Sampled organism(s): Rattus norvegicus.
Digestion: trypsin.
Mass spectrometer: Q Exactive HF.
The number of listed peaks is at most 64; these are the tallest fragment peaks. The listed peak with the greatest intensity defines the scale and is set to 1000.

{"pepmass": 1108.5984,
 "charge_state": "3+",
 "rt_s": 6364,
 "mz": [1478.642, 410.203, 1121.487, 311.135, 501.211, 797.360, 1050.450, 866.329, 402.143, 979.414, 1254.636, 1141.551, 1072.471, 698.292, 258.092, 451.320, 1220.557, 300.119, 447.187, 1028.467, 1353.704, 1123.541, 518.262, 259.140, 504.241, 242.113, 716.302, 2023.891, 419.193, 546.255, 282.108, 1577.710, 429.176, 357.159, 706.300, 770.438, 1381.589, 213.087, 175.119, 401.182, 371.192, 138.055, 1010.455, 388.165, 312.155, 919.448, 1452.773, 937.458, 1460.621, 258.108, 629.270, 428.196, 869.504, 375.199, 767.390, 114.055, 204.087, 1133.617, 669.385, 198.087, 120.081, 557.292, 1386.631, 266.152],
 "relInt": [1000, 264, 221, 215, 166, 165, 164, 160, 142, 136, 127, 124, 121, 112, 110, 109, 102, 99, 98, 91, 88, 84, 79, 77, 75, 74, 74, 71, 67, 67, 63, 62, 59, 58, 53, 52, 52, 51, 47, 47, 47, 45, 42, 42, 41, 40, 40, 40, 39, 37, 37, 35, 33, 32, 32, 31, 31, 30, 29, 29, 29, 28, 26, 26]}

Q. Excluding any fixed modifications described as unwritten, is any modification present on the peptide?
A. Yes, report a TMTpro tag on the N-terminus, carbamidomethylation on C5, dioxidation on W22 and a TMTpro tag on K23.

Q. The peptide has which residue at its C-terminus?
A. Lysine, written K.

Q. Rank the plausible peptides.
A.
  [TMTpro]-YSPDC[Carbamidomethyl]TIIVVSNPVDILTYVTW[Dioxidation]K[TMTpro]: highly likely, 90%

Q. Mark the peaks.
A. 451.320 y1, 669.385 y2, 767.390 b4, 770.438 y3, 869.504 y4, 1010.455 b6-H2O, 1028.467 b6, 1123.541 b7-H2O, 1133.617 y6, 1141.551 b7, 1254.636 b8, 1353.704 b9, 1452.773 b10

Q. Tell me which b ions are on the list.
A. b4, b6, b7, b8, b9 and b10.

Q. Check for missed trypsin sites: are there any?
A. The peptide contains none.